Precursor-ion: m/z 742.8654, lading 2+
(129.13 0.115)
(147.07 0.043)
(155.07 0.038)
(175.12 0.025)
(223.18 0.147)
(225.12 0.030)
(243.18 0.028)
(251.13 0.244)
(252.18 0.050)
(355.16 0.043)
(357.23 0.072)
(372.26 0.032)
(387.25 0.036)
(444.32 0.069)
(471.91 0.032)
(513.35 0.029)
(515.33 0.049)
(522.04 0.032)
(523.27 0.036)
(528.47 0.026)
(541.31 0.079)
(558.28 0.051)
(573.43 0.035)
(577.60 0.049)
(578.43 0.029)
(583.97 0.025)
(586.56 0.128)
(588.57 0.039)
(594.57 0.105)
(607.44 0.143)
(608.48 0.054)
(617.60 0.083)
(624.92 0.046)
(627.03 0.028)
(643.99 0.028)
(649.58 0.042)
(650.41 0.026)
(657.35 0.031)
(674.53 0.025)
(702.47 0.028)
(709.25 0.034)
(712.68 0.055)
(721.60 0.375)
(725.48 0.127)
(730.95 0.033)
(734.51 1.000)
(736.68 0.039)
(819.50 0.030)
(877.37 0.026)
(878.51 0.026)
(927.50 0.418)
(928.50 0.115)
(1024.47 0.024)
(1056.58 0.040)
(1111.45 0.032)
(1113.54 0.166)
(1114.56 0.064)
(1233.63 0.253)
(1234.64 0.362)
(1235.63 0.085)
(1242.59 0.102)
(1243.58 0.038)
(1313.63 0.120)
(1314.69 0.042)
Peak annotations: 147.07 -> y1; 357.23 -> y3; 444.32 -> y4; 573.43 -> y5; 702.47 -> y6; 927.50 -> y8; 1056.58 -> y9; 1113.54 -> y10; 1242.59 -> y11; 1313.63 -> y12; 657.35 -> y12(2+); 372.26 -> b3; 558.28 -> b5; 129.13 -> y1-H2O; 225.12 -> b2-H2O; 355.16 -> b3-NH3; 541.31 -> b5-NH3; 1024.47 -> b9-NH3; 1111.45 -> b10-NH3; 928.50 -> y8+i; 1114.56 -> y10+i; 1243.58 -> y11+i; 1314.69 -> y12+i
Best hit: K(+43.01)AEGEPQEESPLK
Confidence: 75%
Alternative assignments: (+43.01)-KAEGEPQEESPLK, 15%
From protein: Bcl-2-associated transcription factor 1 (BCLAF1, Q9NYF8)
Location: 168-180
Protein's organism: Homo sapiens

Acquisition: The sample analysed here came from Homo sapiens. Proteolysis was carried out with trypsin. Measured on Orbitrap Fusion Lumos (HCD). Expect fragment mass errors of up to 0.5 m/z.